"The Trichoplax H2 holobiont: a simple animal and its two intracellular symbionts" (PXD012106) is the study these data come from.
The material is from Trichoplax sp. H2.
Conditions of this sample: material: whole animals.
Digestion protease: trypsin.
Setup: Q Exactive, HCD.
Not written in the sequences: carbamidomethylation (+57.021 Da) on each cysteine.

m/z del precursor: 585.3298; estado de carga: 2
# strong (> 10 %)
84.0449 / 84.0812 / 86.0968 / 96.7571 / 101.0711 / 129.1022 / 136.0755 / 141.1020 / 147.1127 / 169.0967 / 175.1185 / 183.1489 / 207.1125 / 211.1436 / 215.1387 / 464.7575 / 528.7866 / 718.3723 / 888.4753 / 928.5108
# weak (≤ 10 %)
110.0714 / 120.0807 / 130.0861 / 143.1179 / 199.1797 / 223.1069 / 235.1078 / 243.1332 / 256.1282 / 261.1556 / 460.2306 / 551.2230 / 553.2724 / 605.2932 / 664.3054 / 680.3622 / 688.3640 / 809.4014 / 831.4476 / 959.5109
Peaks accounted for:
y1 +K: 147.1127
y2 +N: 261.1556
y6: 688.3640
y8 +SI: 888.4753
y9 +A: 959.5109
y10^2 +P: 528.7866
b2 +IP: 211.1436
y1-18: 129.1022
y1-17: 130.0861
a2: 183.1489
int. PA-28: 141.1020
int. PA: 169.0967
int. IE-28: 215.1387
int. IE: 243.1332
int. PAS: 256.1282
imm. E-18: 84.0449
imm. K-17: 84.0812
imm. L/I: 86.0968
Candidates:
- IPASIENAINK (very strong, 99%)
Modified residues: none | Molecular formula: C51H88N14O17 | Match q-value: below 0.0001 | Observed mass: 1168.645 Da | Order taken from the database: S4-I5, E6-I9